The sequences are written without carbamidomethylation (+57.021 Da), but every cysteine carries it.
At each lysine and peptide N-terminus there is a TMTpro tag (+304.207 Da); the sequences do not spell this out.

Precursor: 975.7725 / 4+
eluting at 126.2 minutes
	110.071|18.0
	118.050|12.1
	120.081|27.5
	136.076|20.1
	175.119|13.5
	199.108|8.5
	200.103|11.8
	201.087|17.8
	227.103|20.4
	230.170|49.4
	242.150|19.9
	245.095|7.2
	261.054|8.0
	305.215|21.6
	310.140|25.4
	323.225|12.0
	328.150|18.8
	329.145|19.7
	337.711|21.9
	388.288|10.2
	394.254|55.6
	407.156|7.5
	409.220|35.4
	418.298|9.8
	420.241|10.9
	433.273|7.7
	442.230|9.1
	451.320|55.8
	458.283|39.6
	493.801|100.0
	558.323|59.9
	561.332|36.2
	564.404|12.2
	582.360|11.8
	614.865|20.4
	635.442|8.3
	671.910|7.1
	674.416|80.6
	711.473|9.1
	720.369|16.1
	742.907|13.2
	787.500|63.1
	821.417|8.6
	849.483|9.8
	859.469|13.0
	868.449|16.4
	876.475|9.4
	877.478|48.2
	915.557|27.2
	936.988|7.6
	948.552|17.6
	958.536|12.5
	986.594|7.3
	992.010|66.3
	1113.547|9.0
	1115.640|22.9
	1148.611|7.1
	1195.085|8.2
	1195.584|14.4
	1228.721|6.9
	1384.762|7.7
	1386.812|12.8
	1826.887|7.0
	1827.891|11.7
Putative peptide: AGQILQAELLAVYGADPGTQDSSGKTPVDYAR [very high, 99%]
PTMs: only the fixed ones
Formula: C159[13C]14H277N41[15N]4O56
Bonds covered: 16 of 31
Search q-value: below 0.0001
Protein: ARF GTPase-activating protein GIT2 (GIT2, Q14161)
Position in protein: 177-208
Organism: Homo sapiens
Measured neutral mass: 3899.061 Da
Residues the ladder does not order: A1-G2, L10-V12, G14-D16, P17-D21, S22-K25, P27-D29, Y30-A31
Fragment annotation:
| m/z | ion |
|---|---|
| 136.08 | immonium Y |
| 175.12 | y1+ |
| 305.22 | intact tag |
| 329.15 | QAE internal |
| 407.16 | YGAD internal |
| 409.22 | y3+ |
| 433.27 | b2+ |
| 442.23 | LQAE internal |
| 561.33 | b3+ |
| 674.42 | b4+ |
| 720.37 | y6+ |
| 742.91 | y11++ |
| 787.50 | b5+ |
| 821.42 | y7+ |
| 915.56 | b6+ |
| 986.59 | b7+ |
| 992.01 | y16++ |
| 1113.55 | y19++ |
| 1115.64 | b8+ |
| 1195.09 | y20++ |
| 1195.58 | y20++ 13C |
| 1228.72 | b9+ |

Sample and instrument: Sample organism: Homo sapiens. Protease for the digest: trypsin. Acquisition: HCD on Orbitrap Exploris 480.